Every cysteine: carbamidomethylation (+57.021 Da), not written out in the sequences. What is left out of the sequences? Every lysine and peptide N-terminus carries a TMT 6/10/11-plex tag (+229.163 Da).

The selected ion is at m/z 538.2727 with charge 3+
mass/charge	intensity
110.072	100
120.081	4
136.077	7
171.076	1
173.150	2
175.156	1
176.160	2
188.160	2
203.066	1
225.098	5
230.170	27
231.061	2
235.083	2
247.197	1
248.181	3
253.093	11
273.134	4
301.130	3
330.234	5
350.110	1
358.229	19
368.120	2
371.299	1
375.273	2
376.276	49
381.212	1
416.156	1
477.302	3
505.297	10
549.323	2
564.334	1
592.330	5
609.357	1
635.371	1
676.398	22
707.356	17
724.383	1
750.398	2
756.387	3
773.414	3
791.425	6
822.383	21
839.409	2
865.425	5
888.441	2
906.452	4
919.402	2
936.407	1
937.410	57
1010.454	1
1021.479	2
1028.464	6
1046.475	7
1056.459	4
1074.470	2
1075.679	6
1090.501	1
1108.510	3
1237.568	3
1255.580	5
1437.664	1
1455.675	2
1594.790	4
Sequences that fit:
  QFSDDDHYK: almost certain, 99%
Chemical formula: C66[13C]8H107N15[15N]2O23 | Precursor mass error: +1.7 ppm | Matched intensity: 88% | Cleavages seen: 8 of 8 | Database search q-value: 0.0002 | Measured neutral mass: 1611.796 Da
Peak annotations:
  110.07 immonium H
  120.08 immonium F
  136.08 immonium Y
  203.07 internal SD
  225.10 internal DH-CO
  230.17 intact tag
  231.06 internal DD
  253.09 internal DH
  273.13 internal HY-CO
  301.13 internal HY
  330.23 a1
  358.23 b1
  368.12 internal DDH
  376.28 y1
  416.16 internal DHY
  477.30 a2
  505.30 b2
  564.33 a3
  592.33 b3
  676.40 y3
  707.36 b4
  773.41 y4-H2O
  791.43 y4
  822.38 b5
  888.44 y5-H2O
  906.45 y5
  919.40 b6-H2O
  937.41 b6
  1021.48 y6
  1046.48 a7
  1056.46 b7-H2O
  1074.47 b7
  1090.50 y7-H2O
  1108.51 y7
  1237.57 y8-H2O
  1255.58 y8

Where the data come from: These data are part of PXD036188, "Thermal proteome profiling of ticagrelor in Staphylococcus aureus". Sample organism: Staphylococcus aureus. Conditions of this sample: tmt mix: ticagrelor doses and temperatures (2D thermal proteome profiling). Digestion protease: trypsin. Analysis was carried out on Q Exactive.